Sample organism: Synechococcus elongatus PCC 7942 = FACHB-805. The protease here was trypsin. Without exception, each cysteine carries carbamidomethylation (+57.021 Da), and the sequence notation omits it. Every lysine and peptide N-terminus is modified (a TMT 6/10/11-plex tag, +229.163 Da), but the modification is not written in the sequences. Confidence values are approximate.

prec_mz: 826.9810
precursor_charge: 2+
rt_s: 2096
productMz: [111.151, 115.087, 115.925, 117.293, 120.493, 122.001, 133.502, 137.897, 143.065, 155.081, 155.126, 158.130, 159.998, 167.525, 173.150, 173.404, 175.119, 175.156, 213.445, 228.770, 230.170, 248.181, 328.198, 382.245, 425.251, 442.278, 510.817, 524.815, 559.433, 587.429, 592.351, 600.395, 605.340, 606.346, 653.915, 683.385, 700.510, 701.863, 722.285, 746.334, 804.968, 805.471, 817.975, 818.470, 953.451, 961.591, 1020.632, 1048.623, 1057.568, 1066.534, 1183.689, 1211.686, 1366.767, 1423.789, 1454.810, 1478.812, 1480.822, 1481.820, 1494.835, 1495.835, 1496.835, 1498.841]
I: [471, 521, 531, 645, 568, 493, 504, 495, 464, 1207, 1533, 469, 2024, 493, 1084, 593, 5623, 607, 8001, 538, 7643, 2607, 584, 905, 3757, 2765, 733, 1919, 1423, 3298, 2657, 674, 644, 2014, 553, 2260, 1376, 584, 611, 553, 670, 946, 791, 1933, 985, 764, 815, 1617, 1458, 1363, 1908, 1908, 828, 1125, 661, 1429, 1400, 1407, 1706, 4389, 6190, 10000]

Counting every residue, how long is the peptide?
The peptide has 10 residues.

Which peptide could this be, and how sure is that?
KLTCSYPGIR (confident)

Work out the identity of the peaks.
175.119,y(1)
230.170,whole tag
328.198,y(3)-NH3
425.251,y(4)-NH3
442.278,y(4)
524.815,b(5)++
559.433,a(1)
587.429,b(1)
605.340,y(5)
606.346,b(6)++
683.385,b(8)++
700.510,b(2)
817.975,precursor-H2O++
818.470,precursor-NH3++
953.451,y(8)
961.591,b(4)
1020.632,a(5)
1048.623,b(5)
1066.534,y(9)
1183.689,a(6)
1211.686,b(6)

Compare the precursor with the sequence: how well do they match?
Error -0.7 ppm vs. calculated m/z 826.9815.

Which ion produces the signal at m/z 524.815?
The ion observed at m/z 524.815 is b(5)++. It represents the first 5 residues (KLTCS), charge 2+.

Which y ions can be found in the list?
y1, y4, y5, y8 and y9.